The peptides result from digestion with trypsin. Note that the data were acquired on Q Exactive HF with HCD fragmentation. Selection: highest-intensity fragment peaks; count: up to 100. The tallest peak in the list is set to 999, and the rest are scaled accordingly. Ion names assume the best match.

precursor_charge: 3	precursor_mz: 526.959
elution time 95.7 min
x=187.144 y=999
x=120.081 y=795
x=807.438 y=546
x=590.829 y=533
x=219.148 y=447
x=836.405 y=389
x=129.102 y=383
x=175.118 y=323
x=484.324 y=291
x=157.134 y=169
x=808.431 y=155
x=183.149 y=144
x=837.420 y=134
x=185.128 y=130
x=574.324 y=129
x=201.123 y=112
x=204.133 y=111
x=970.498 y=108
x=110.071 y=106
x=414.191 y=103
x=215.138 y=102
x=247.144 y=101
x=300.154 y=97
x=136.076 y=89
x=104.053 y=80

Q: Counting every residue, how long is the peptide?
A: Its length is 14 residues.

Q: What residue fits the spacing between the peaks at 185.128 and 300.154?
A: Gap of 115.026 observed, consistent with residue mass 115.027 for aspartate (D).

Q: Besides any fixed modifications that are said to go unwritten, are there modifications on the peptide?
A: No, none to report.

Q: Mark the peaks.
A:
* 175.118 = y1
* 484.324 = y4
* 807.438 = y7
* 970.498 = y8
* 590.829 = y10^2+
* 185.128 = b2
* 300.154 = b3
* 157.134 = a2
* 110.071 = imm. H
* 136.076 = imm. Y

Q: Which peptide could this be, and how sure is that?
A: LADVPIYHADPIVR [very strong, 99%]

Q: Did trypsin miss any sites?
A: Missed sites: 0.

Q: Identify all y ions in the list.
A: y1, y4, y7, y8 and y10.

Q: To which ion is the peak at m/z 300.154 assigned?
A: Ion b3 is the peak at m/z 300.154: the first 3 residues (LAD), charge 1+.